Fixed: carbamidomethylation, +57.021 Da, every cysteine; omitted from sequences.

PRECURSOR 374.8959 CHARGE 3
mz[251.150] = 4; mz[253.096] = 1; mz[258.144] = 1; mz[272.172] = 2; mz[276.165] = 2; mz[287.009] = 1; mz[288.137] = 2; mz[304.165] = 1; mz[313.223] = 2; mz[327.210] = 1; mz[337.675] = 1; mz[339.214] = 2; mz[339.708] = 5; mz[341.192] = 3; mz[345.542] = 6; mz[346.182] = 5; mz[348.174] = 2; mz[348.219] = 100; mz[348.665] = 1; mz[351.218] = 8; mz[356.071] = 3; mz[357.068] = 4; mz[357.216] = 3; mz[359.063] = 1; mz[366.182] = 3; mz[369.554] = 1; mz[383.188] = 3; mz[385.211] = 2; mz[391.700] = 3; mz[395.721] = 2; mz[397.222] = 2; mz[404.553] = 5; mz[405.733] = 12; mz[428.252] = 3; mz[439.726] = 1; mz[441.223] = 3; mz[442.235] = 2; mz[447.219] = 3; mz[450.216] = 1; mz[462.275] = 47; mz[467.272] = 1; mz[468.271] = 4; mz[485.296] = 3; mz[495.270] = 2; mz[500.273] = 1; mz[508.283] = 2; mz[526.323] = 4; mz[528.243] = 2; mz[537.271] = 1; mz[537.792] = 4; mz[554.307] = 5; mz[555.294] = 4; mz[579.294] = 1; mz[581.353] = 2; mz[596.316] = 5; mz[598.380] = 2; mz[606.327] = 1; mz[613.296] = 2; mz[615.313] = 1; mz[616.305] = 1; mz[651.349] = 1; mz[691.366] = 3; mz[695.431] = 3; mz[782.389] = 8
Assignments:
272.172 y2 +PR
485.296 y4 +GR
598.380 y5 +L
695.431 y6 +P
348.219 y6²⁺
405.733 y7²⁺ +D
462.275 y8²⁺ +L
526.323 y9²⁺ +K
351.218 y9³⁺
313.223 b3 +AKL
428.252 b4 +D
468.271 y4-NH3
581.353 y5-NH3
339.708 y6-NH3²⁺
397.222 y7-NH3²⁺
357.216 internal KLD
Best match: AKLDPLGRPR
Assignment confidence: good, 90%
Modified residues: none; Formula: C49H87N17O13; Precursor error: -0.9 ppm; Precursor neutral mass: 1121.666 Da; Order not shown by the fragments: G7-R8, P9-R10

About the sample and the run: The digest was prepared with trypsin. Measured on Orbitrap Exploris 480 (HCD).